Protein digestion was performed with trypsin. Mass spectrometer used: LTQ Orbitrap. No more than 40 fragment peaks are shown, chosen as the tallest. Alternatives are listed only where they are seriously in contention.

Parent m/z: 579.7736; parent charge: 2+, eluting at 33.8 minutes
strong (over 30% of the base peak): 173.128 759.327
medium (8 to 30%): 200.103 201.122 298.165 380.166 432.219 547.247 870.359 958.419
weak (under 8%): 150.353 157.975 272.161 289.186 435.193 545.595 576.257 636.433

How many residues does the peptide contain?
Residue count: 11.

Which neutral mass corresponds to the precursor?
First m/z − 1.00728, then × 2: 1157.533 Da.

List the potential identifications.
SIAQPDDAGER (99%)

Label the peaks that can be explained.
a2	173.128
internal AQ	200.103
b2	201.122
b3	272.161
y7(2+)	380.166
y4	432.219
y8-18(2+)	435.193
y5	547.247
y7	759.327
y8-17	870.359
y9	958.419

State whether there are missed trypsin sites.
It has none.

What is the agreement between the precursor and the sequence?
The error is +1.2 ppm relative to the theoretical m/z of 579.7729.

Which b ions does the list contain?
b2 and b3.